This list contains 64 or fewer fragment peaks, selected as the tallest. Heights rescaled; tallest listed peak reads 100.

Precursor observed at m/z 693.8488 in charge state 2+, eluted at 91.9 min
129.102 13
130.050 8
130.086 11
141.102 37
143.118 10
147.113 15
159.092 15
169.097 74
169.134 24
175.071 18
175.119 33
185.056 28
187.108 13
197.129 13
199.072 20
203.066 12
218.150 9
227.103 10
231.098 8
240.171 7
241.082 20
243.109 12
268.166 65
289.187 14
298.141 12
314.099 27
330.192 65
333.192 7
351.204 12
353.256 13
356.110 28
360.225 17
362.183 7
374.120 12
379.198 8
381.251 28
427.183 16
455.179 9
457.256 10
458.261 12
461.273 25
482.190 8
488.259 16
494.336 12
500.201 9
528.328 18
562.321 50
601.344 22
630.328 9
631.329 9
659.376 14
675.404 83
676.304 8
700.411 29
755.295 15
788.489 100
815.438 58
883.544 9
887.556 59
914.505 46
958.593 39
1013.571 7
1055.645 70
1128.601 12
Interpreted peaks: 175.12 [y1 +R], 488.26 [y4 +NQA], 601.34 [y5 +I], 700.41 [y6 +V], 815.44 [y7 +D], 914.51 [y8 +V], 1013.57 [y9 +V], 1128.60 [y10 +D], 374.12 [b3 +EED], 241.08 [b2-H2O], 356.11 [b3-H2O], 455.18 [b4-H2O], 231.10 [a2]
What it could be:
1. EEDVVDVINQAR: 99%
Molecular formula: C57H95N17O23
Precursor mass error: +3.2 ppm
Backbone bonds with an ion: 8 of 11
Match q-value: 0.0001
Taxon: Mycobacterium tuberculosis
Precursor neutral mass: 1385.683 Da
Probably co-isolated: DSEPAVILTTAAAK [z=2] - 147.11 [y1], 203.07 [b2], 218.15 [y2], 289.19 [y3], 360.23 [y4], 461.27 [y5], 500.20 [b5], 562.32 [y6], 675.40 [y7], 788.49 [y8], 887.56 [y9], 958.59 [y10], 1055.65 [y11]

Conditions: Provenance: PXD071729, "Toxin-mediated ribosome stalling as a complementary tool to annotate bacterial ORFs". Species: Mycobacterium tuberculosis H37Rv. The proteins were cleaved with trypsin. Instrument: Orbitrap Eclipse.